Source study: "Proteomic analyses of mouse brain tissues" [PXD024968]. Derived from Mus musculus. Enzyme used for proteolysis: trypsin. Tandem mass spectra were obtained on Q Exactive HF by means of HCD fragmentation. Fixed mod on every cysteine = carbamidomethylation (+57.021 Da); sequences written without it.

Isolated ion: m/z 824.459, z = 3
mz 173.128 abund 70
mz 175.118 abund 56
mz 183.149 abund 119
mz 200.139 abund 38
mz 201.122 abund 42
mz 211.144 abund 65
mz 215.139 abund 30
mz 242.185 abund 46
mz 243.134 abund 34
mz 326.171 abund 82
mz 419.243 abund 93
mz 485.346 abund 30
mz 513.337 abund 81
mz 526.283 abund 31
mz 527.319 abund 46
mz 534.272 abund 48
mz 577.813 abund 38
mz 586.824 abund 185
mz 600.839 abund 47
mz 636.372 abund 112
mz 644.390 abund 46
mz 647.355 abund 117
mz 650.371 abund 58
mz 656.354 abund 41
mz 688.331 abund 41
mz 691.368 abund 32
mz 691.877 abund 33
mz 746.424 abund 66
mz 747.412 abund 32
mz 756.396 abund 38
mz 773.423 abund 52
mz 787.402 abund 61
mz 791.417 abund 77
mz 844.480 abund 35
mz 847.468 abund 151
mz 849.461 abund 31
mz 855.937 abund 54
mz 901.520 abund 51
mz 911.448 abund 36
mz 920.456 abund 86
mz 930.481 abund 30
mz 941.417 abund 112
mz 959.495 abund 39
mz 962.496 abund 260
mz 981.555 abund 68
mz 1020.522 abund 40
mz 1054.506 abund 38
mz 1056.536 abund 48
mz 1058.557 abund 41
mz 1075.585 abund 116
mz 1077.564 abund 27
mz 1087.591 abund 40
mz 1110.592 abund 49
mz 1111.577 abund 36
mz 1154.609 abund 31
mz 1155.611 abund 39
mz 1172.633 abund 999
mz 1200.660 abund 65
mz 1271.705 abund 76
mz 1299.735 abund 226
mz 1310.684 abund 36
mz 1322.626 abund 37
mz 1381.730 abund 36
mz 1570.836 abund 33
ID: KLSAIMEKGELVPLDTVLDMLR 99%
Modified residues: none; Chemical formula: C109H191N27O33S2; Calculated monoisotopic mass: 2470.3539 Da; Explained intensity: 72%; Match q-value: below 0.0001; Protein match: Adenylate kinase isoenzyme 1 (Ak1, Q9R0Y5); Protein positions: 56-77; Taxon: Mus musculus; Residues whose order the peaks leave open: K1-L2, S3-I5, G9-E10, M20-L21
Peaks accounted for:
1172.633	y10
962.496	y8
1299.735	b12
586.824	y10^2+
847.468	y7
183.149	PL-CO internal
647.355	y5
1075.585	y9
419.243	y3
326.171	PLD internal
513.337	b5
1271.705	y11
173.128	LS-CO internal
746.424	y6
211.144	PL internal
1200.660	b11
650.371	b12^2+
175.118	y1
773.423	b7
901.520	b8
534.272	y4
600.839	b11^2+
644.390	b6
242.185	b2
201.122	LS internal
1058.557	y9-NH3
1087.591	b10
1155.611	y10-NH3
756.396	b7-NH3
577.813	y10-H2O^2+
243.134	EL internal
1570.836	y14
1154.609	y10-H2O
215.139	EL-CO internal
485.346	a5